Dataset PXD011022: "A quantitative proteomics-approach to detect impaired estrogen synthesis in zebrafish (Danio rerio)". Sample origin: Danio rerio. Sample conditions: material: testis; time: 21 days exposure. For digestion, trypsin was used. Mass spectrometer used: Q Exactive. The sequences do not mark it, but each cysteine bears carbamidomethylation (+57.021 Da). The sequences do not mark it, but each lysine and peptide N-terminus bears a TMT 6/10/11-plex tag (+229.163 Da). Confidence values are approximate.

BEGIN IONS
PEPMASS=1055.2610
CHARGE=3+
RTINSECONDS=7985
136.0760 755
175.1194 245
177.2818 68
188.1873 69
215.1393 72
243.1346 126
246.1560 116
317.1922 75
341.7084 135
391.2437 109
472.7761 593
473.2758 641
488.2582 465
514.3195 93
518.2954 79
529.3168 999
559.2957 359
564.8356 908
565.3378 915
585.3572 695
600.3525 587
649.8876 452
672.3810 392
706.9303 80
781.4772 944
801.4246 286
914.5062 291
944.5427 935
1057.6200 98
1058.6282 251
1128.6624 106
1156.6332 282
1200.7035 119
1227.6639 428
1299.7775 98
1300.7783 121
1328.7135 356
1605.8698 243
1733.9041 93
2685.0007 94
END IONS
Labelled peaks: {"y1": 175.1194, "b3": 514.3195, "b4": 585.3572, "b6": 781.4772, "b9": 1128.6624, "y11-H2O++": 559.2957}
Potential peptides:
1) LNGAPVSIFNGKTALSSSTDLLSLSGR [0.60]
2) other [0.40]
Neutral mass: 3162.761 Da